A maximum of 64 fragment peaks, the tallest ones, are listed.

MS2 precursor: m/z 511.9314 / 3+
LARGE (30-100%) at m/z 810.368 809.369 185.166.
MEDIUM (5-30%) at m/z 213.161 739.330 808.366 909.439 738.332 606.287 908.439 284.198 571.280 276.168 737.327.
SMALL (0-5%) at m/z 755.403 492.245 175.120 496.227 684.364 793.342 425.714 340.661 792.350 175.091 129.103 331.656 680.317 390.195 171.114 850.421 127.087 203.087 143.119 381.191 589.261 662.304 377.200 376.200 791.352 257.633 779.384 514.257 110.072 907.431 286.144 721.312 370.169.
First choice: SRHDPSVALGHMAR
Est. probability: 90%
Calculated mass: 1532.7630 Da | Error: +6.1 ppm | Matched intensity: 11% | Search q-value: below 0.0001 | Observed mass: 1532.772 Da | Order taken from the database: S1-D4, P5-S6, M12-A13
Fragment annotation: 175.120 y1; 377.200 y3; 514.257 y4; 257.633 y4^2; 571.280 y5; 286.144 y5^2; 684.364 y6; 755.403 y7; 496.227 b4; 680.317 b6; 340.661 b6^2; 779.384 b7; 390.195 b7^2; 850.421 b8; 425.714 b8^2; 662.304 b6-H2O; 331.656 b6-H2O^2; 381.191 b7-H2O^2; 110.072 immonium H
Likely co-fragmented peptide: IVAMNSETR, charge 2, m/z 510.76; its peaks: 213.161 b2; 276.168 y2; 284.198 b3; 492.245 y4; 606.287 y5; 737.327 y6; 808.366 y7; 907.431 y8

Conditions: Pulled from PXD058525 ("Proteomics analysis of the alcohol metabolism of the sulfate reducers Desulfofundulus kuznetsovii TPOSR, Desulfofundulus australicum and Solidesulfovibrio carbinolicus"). The sample: material: cells; genotype: wild type; treatment: electron donor: methanol; dose: 20 mM; medium: sulfate basal medium with cobalt and vitamin B12; time: mid-exponential phase. Enzymatic digestion was performed using trypsin. Instrument used: Orbitrap Exploris 480. Fragmentation used: HCD.